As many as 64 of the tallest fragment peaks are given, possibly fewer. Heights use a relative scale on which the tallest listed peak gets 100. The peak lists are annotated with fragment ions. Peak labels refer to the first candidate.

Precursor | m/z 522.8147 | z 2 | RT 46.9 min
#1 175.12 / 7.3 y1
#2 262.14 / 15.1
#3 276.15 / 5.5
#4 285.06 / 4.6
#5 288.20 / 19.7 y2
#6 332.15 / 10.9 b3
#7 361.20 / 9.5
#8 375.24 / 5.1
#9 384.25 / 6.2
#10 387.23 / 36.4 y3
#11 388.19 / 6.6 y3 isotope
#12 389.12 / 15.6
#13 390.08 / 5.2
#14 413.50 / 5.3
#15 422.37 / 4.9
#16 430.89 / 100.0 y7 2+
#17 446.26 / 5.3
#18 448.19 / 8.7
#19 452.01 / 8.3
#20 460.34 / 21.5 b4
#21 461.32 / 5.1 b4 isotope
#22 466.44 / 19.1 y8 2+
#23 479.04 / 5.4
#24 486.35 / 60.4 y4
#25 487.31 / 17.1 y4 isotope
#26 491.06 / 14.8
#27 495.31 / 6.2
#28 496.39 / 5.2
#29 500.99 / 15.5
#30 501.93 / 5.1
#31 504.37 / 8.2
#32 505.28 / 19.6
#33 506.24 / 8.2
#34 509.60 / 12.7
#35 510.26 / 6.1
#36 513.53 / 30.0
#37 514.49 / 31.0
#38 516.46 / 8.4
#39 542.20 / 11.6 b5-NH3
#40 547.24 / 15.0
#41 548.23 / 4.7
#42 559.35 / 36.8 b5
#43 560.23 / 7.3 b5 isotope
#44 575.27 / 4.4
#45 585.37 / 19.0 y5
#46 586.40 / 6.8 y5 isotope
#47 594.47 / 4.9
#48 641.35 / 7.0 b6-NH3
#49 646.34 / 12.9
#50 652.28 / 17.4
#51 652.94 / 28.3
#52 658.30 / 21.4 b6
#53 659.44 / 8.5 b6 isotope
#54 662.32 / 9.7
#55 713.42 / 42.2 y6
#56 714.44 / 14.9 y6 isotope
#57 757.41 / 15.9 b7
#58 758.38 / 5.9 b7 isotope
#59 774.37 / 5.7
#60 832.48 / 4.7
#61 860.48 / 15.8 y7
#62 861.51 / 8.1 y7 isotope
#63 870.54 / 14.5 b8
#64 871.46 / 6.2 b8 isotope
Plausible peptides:
1. LAM[+15.9949]QVVVLR: 0.99
PTMs: oxidation on M3
Calculated mass: 1043.6161 Da
Cleavages seen: 8 of 8
Protein match: Glycine--tRNA ligase beta subunit (glyS, P67031)
Protein's organism: Escherichia coli
Residues whose order the peaks leave open: none

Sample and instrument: The sample comes from Escherichia coli. Sample conditions: method: C18 nanoLC, Orbitrap Fusion Lumos, positive mode, DDA CID. Peptides were produced with trypsin as the protease. Acquired with CID fragmentation. The fragment scans are low resolution (about ±0.5 m/z).